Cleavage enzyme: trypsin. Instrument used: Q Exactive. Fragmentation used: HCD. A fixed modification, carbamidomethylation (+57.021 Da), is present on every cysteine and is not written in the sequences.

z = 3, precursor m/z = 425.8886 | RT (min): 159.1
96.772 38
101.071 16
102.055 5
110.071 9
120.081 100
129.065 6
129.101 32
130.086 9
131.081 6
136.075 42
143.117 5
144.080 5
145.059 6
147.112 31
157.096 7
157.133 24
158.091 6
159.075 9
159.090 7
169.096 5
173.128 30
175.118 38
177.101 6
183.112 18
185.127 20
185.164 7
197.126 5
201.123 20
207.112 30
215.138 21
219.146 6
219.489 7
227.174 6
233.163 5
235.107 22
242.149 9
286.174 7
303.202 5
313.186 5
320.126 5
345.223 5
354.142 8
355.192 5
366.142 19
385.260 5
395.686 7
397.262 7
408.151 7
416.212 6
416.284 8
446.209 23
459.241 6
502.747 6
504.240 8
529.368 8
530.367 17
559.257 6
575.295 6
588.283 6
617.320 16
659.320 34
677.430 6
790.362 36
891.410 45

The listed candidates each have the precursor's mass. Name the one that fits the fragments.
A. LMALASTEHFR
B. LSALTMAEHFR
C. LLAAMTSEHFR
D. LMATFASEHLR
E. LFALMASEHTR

Pick B, LSALTMAEHFR. Matching the b and y ions to the spectrum gives 3 for A, 10 for B, 4 for C, 1 for D and 1 for E.

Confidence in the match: 99%
Explained peaks: 102.055 (Imm-E), 110.071 (Imm-H), 120.081 (Imm-F), 131.081 (int(SA-CO)), 157.133 (int(AL-CO)), 158.091 (y1-NH3), 159.075 (int(SA)), 173.128 (a2), 175.118 (y1), 183.112 (b2-H2O), 185.127 (int(AL)), 197.126 (int(LT-H2O)), 201.123 (b2), 215.138 (int(LT)), 286.174 (int(ALT)), 395.686 (y6++), 446.209 (y7++), 459.241 (y3), 502.747 (y8++), 588.283 (y4), 617.320 (b6), 659.320 (y5), 790.362 (y6), 891.410 (y7)